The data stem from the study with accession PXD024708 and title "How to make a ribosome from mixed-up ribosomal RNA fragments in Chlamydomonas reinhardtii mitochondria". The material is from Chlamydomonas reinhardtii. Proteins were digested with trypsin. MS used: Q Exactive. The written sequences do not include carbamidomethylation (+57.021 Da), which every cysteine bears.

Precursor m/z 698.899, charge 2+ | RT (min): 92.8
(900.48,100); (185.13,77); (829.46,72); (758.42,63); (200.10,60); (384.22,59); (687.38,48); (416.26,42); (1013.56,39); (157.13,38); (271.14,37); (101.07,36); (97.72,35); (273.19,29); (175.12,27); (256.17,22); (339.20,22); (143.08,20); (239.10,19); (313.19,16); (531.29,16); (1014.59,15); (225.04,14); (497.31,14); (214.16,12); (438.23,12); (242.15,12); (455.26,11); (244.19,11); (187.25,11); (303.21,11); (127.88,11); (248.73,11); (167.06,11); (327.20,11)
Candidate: LAAQLAAAGVDLQR, 0.99
Elemental formula: C60H105N19O19 | Calculated mass: 1395.7834 Da | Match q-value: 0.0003 | Observed mass: 1395.783 Da
Peak labels:
y1: 175.12
y3: 416.26
y4: 531.29
y6: 687.38
y7: 758.42
y8: 829.46
y9: 900.48
y10: 1013.56
b2: 185.13
b3: 256.17
b4: 384.22
b5: 497.31
a2: 157.13
int AA: 143.08
int AQ: 200.10
int QL-CO: 214.16
int QL: 242.15
int AAQ: 271.14
int AQL: 313.19
int LAAA: 327.20
imm(Q): 101.07